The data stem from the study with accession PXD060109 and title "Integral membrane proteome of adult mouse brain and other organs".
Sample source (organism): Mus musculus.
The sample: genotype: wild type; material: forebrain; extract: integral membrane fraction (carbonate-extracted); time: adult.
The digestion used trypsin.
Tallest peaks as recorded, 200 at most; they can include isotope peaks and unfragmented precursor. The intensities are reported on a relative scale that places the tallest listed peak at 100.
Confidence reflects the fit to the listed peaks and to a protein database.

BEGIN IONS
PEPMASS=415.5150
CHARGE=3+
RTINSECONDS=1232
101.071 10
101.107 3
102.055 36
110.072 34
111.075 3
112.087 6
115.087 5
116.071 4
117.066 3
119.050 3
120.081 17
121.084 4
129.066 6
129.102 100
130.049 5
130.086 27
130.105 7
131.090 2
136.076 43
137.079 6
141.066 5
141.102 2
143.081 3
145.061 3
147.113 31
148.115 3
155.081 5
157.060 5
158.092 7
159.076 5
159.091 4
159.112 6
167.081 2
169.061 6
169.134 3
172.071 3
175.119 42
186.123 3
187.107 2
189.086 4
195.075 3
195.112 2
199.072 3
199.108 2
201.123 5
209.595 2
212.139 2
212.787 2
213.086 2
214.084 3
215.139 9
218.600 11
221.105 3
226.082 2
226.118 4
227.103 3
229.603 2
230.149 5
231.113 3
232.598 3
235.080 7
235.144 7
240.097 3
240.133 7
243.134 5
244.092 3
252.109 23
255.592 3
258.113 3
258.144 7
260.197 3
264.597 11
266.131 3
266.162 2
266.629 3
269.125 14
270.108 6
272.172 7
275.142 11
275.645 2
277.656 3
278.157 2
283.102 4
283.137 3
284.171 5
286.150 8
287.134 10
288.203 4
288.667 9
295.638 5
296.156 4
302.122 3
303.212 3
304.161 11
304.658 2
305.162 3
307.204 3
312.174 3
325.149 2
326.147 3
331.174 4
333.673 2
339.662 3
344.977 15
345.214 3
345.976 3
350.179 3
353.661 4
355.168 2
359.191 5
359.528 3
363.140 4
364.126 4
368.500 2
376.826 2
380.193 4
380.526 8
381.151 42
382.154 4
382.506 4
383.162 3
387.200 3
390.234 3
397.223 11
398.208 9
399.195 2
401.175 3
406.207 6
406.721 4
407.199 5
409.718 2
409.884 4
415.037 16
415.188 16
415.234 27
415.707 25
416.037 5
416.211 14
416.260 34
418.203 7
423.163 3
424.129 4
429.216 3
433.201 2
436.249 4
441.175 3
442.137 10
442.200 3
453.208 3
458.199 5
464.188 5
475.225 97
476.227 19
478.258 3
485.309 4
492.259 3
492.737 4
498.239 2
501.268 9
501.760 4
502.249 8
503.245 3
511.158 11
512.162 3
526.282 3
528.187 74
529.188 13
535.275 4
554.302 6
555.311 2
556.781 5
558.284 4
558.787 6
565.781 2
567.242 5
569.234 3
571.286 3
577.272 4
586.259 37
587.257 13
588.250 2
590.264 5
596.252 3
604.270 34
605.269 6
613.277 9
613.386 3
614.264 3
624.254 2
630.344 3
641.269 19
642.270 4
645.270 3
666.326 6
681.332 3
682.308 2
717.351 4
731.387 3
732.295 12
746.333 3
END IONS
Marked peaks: y1 +R 175.119 | y2 +E 304.161 | y3 +N 418.203 | y4 +G 475.225 | y5 +E 604.270 | y6 +L 717.351 | b2 +NH 252.109 | b3 +E 381.151 | b4 +M(ox) 528.187 | b4++ 264.597 | b5 +L 641.269 | y1-NH3 158.092 | y2-H2O 286.150 | y2-NH3 287.134 | y3-NH3 401.175 | y4-NH3 458.199 | y4-NH3++ 229.603 | y5-H2O 586.259 | b2-NH3 235.080 | b3-H2O 363.140 | b3-NH3 364.126 | b4-CH4SO 464.188 | b4-NH3 511.158 | b4-H2O++ 255.592 | b5-CH4SO 577.272 | a5 613.277 | int GN 172.071 | int LE-CO 215.139 | int NE-H2O 226.082 | int LE 243.134 | int NE 244.092 | imm. E 102.055 | imm. H 110.072 | imm. R-NH3 112.087 | imm. H isotope 111.075 | y2 isotope 305.162 | b3 isotope 382.154 | y4 isotope 476.227 | b4-NH3 isotope 512.162 | b4 isotope 529.188 | y5-H2O isotope 587.257 | y5 isotope 605.269 | b5 isotope 642.270
Assignment: NHEM(ox)LEGNER
Confidence: 99%
Mods: oxidation on M4; Mass error: -1.6 ppm; Intensity explained: 40%; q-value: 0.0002; From protein: Glutamate receptor 2 (Gria2, P23819); Protein positions: 432-441; Neutral mass: 1243.523 Da